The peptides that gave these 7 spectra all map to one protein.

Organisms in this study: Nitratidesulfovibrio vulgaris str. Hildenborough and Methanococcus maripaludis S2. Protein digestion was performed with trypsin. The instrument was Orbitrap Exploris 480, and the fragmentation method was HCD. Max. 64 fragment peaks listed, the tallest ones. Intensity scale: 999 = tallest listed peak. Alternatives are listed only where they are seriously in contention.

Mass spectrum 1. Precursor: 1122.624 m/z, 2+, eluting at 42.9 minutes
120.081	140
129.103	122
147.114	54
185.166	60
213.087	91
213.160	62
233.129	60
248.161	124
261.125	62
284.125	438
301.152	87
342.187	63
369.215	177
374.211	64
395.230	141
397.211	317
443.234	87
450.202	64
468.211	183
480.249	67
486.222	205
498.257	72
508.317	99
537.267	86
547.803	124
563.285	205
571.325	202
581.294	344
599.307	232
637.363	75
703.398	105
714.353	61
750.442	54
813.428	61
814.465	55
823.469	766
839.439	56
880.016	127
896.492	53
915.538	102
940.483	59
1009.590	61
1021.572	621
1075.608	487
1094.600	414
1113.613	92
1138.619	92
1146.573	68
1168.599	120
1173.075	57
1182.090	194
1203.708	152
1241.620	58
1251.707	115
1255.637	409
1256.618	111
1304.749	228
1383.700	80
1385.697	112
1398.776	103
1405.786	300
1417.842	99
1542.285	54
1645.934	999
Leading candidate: TTPDALPMLTKPEVIELFTK (confident)
Peak labels: 1645.934 = y14 | 823.469 = y14^2+ | 1021.572 = y18^2+ | 1075.608 = y9 | 284.125 = int. PDA | 581.294 = b6-18 | 397.211 = int. PDAL | 599.307 = b6 | 1304.749 = y11 | 486.222 = b5 | 468.211 = b5-18 | 1203.708 = y10 | 395.230 = y3 | 120.081 = imm(F) | 880.016 = y15^2+ | 248.161 = y2 | 129.103 = y1-18 | 915.538 = y16^2+ | 508.317 = y4 | 1417.842 = y12 | 1113.613 = parent-18^2+ | 213.087 = int. PD | 443.234 = int. PMLT | 637.363 = y5 | 342.187 = int. LPM | 213.160 = int. VI | 185.166 = int. VI-28 | 940.483 = b9 | 814.465 = y14-18^2+ | 147.114 = y1 | 750.442 = y6

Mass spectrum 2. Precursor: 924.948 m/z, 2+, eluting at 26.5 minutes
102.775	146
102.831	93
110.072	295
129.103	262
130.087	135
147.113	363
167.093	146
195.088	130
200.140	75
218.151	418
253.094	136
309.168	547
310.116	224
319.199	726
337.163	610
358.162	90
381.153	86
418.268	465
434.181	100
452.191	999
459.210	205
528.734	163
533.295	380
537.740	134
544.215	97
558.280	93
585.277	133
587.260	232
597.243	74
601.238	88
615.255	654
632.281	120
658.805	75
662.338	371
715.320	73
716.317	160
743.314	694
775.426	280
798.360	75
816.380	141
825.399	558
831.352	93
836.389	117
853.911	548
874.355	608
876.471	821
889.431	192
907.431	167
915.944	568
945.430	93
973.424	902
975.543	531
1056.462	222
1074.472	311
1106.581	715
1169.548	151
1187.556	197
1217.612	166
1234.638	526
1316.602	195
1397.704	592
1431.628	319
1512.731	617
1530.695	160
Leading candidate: AAGHDYQMVTLEDVTAK (confident)
Peak labels: 452.191 = b5 | 973.424 = b9 | 876.471 = y8 | 319.199 = y3 | 1106.581 = y10 | 743.314 = b7 | 615.255 = b6 | 1512.731 = y13 | 337.163 = b4 | 874.355 = b8 | 1397.704 = y12 | 915.944 = parent-18^2+ | 825.399 = y14^2+ | 853.911 = y15^2+ | 309.168 = a4 | 975.543 = y9 | 1234.638 = y11 | 418.268 = y4 | 218.151 = y2 | 533.295 = y5 | 662.338 = y6 | 147.113 = y1 | 1431.628 = b13 | 1074.472 = b10 | 110.072 = imm(H) | 775.426 = y7 | 129.103 = y1-18 | 587.260 = a6 | 310.116 = int. GHD | 1056.462 = b10-18 | 459.210 = int. TLED | 1187.556 = b11 | 1316.602 = b12 | 889.431 = y16^2+ | 1217.612 = y11-17 | 528.734 = b10-18^2+ | 716.317 = b13^2+ | 1530.695 = b14 | 1169.548 = b11-18 | 167.093 = int. GH-28 | 816.380 = b15^2+ | 253.094 = int. HD | 130.087 = y1-17 | 537.740 = b10^2+ | 585.277 = b11-18^2+ | 195.088 = int. GH | 434.181 = b5-18 | 544.215 = int. HDYQ | 945.430 = a9 | 358.162 = int. LED | 381.153 = int. AGHD | 200.140 = y2-18 | 658.805 = b12^2+ | 597.243 = b6-18 | 715.320 = a7

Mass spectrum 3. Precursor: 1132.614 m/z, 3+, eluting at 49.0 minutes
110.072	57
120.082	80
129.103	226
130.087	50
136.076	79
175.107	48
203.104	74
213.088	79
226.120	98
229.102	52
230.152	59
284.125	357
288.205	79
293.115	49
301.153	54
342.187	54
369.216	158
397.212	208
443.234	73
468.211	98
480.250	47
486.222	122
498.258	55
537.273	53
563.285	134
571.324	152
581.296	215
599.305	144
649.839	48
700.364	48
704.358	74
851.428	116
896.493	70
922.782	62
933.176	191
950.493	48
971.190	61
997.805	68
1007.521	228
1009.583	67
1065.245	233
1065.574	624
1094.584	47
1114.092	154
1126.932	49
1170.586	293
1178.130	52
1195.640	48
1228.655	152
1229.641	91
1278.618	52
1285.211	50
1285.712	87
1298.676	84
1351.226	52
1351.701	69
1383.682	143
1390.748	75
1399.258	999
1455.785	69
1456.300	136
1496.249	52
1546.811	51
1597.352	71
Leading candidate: TTPDALPMLTKPEVIELFTKYGVFSEAELR (probable)
Peak labels: 1399.258 = y24^2+ | 1065.574 = y18^2+ | 284.125 = int. PDA | 1170.586 = y10 | 1007.521 = y9 | 581.296 = b6-18 | 397.212 = int. PDAL | 1114.092 = y19^2+ | 1228.655 = y21^2+ | 599.305 = b6 | 486.222 = b5 | 851.428 = y7 | 468.211 = b5-18 | 1285.712 = y22^2+ iso1 | 1298.676 = y11 | 120.082 = imm(F) | 288.205 = y2 | 136.076 = imm(Y) | 213.088 = int. PD | 1390.748 = y24-17^2+ | 704.358 = y6 | 203.104 = b2 | 443.234 = int. PMLT | 1597.352 = y28^2+ | 1455.785 = y25^2+ | 230.152 = int. TK | 342.187 = int. LPM | 229.102 = int. PM | 1178.130 = y20^2+ | 1546.811 = y13 | 1285.211 = y22^2+ | 1126.932 = parent-17^3+ | 700.364 = y12^2+ | 950.493 = y8 | 175.107 = a2 | 649.839 = y11^2+

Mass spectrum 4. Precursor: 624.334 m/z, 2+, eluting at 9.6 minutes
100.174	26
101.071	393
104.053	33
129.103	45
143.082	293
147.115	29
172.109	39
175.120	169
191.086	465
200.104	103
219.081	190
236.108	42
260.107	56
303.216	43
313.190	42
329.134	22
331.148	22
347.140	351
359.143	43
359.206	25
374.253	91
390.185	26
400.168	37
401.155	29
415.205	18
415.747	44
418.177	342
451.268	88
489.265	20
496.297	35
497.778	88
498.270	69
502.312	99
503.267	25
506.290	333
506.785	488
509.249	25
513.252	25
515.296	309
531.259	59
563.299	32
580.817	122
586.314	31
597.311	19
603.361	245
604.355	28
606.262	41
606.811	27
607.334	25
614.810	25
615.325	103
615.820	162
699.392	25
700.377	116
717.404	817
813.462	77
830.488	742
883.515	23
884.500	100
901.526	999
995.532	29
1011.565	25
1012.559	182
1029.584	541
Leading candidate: SMQALNTQAKR (confident)
Peak labels: 901.526 = y8 | 717.404 = y6 | 830.488 = y7 | 1029.584 = y9 | 506.785 = y9-17^2+ | 191.086 = a2 | 101.071 = imm(Q) | 347.140 = b3 | 418.177 = b4 | 506.290 = y9-18^2+ | 515.296 = y9^2+ | 603.361 = y5 | 219.081 = b2 | 1012.559 = y9-17 | 175.120 = y1 | 615.820 = parent-17^2+ | 580.817 = y10^2+ | 700.377 = y6-17 | 615.325 = parent-18^2+ | 200.104 = int. QA | 884.500 = y8-17 | 502.312 = y4 | 374.253 = y3 | 451.268 = y8^2+ | 813.462 = y7-17 | 531.259 = b5 | 260.107 = int. MQ | 415.747 = y7^2+ | 303.216 = y2 | 313.190 = int. QAL | 172.109 = int. QA-28 | 400.168 = b4-18 | 104.053 = imm(M) | 401.155 = b4-17 | 390.185 = a4 | 699.392 = y6-18 | 359.206 = y6^2+ | 513.252 = b5-18 | 503.267 = a5 | 1011.565 = y9-18 | 883.515 = y8-18

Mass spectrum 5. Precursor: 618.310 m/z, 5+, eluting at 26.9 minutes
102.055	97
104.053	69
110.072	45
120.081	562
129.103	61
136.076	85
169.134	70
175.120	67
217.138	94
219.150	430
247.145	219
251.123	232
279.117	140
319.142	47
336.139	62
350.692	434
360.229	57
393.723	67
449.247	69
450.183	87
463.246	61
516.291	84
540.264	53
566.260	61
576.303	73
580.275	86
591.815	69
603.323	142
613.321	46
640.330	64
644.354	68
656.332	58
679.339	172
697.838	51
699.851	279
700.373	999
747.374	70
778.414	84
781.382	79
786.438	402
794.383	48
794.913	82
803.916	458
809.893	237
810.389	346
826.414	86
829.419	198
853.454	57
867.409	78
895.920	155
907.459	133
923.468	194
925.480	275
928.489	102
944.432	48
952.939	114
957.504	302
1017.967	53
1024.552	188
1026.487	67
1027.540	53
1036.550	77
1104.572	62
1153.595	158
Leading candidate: IMVEHEAIIFNGDGYSEAWHKEAERR (probable)
Peak labels: 120.081 = imm(F) | 810.389 = b7 | 699.851 = y11^2+ | 809.893 = y13^2+ | 923.468 = b8 | 895.920 = y15^2+ | 952.939 = y16^2+ | 102.055 = imm(E) | 217.138 = a2 | 136.076 = imm(Y) | 781.382 = y12^2+ | 867.409 = y14^2+ | 1036.550 = b9 | 104.053 = imm(M) | 591.815 = y9^2+ | 1026.487 = y17^2+ | 175.120 = y1 | 640.330 = b11-18^2+ | 463.246 = y7^2+ | 656.332 = y10^2+ | 1017.967 = y17-17^2+ | 540.264 = y13^3+ | 944.432 = b17-18^2+ | 319.142 = int. FNG | 110.072 = imm(H)
Further peaks fit a co-eluting peptide: FVLVDHDVVEPSNLNR (3+), giving 247.145 = b2 | 360.229 = b3 | 516.291 = y4 | 603.323 = y5 | 700.373 = y6 | 826.414 = b7 | 829.419 = y7 | 925.480 = b8 | 928.489 = y8 | 1024.552 = b9 | 1153.595 = b10

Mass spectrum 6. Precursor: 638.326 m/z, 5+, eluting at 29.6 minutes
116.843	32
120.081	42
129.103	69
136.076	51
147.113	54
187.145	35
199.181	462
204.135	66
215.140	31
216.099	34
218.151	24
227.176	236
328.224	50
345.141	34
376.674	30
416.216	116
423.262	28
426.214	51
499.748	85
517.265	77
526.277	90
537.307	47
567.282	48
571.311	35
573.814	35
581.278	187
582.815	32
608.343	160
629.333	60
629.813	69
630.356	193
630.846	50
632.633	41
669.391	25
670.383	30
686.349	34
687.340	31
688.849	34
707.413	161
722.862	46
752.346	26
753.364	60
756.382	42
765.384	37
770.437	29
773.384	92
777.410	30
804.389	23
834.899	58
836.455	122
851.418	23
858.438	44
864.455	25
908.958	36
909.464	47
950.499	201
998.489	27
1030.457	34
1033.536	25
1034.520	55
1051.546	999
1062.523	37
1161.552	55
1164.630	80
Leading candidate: GATHFTHVFYPLTGLTAEKHDSFLTPDGK (confident)
Peak labels: 630.356 = y6 | 581.278 = b10^2+ | 416.216 = y4 | 773.384 = y14^2+ | 499.748 = b9^2+ | 517.265 = y5 | 629.813 = b11^2+ | 129.103 = y1-18 | 204.135 = y2 | 1161.552 = b10 | 147.113 = y1 | 136.076 = imm(Y) | 426.214 = b8^2+ | 909.464 = y17^2+ iso1 | 722.862 = y13^2+ | 858.438 = y16^2+ | 120.081 = imm(F) | 756.382 = b14-18^2+ | 765.384 = b14^2+ | 908.958 = y17^2+ | 686.349 = b12^2+ | 687.340 = y12^2+ | 777.410 = y7 | 998.489 = b9 | 752.346 = b7 | 864.455 = y8 | 851.418 = b8

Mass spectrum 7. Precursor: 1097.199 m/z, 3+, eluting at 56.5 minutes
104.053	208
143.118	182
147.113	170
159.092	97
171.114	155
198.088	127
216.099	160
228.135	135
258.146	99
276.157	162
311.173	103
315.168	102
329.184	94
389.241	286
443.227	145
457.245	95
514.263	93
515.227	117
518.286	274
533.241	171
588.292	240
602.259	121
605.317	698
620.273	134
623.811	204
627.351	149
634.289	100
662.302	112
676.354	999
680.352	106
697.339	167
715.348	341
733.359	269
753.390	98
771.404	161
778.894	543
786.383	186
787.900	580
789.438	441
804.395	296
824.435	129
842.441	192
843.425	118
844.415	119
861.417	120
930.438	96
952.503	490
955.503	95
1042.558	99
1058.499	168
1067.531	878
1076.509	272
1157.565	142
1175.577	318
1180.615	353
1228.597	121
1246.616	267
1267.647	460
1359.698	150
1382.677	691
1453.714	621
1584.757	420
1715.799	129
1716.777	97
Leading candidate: AVGSSMSIAGSQVALNTMMADSLDYIASELEK (confident)
Peak labels: 676.354 = y6 | 1067.531 = y9 | 605.317 = y5 | 1382.677 = y12 | 1453.714 = y13 | 952.503 = y8 | 1267.647 = y11 | 789.438 = y7 | 1584.757 = y14 | 1180.615 = y10 | 715.348 = b8-18 | 1175.577 = b13 | 804.395 = b9 | 389.241 = y3 | 518.286 = y4 | 1076.509 = b12 | 733.359 = b8 | 1246.616 = b14 | 588.292 = y5-17 | 104.053 = imm(M) | 786.383 = b9-18 | 143.118 = a2 | 533.241 = b6 | 147.113 = y1 | 1058.499 = b12-18 | 276.157 = y2 | 216.099 = int. SQ | 171.114 = b2 | 1359.698 = b15 | 1157.565 = b13-18 | 228.135 = b3 | 620.273 = b7 | 1715.799 = y15 | 198.088 = int. SQ-18 | 1228.597 = b14-18 | 602.259 = b7-18 | 861.417 = b10 | 515.227 = b6-18 | 311.173 = int. LNT-18 | 315.168 = b4 | 258.146 = y2-18 | 930.438 = b11-18 | 329.184 = int. LNT

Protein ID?
Glutamine synthetase, type III (glnN, Q72CM5, Nitratidesulfovibrio vulgaris).

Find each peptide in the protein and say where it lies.
GATHFTHVFYPLTGLTAEKHDSFLTPDGK (87-115), SMQALNTQAKR (194-204), AVGSSMSIAGSQVALNTMMADSLDYIASELEK (481-512), IMVEHEAIIFNGDGYSEAWHKEAERR (532-557), TTPDALPMLTKPEVIELFTK (564-583), TTPDALPMLTKPEVIELFTKYGVFSEAELR (564-593), AAGHDYQMVTLEDVTAK (642-658).

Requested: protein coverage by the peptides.
20%, that is 145 of 726 residues.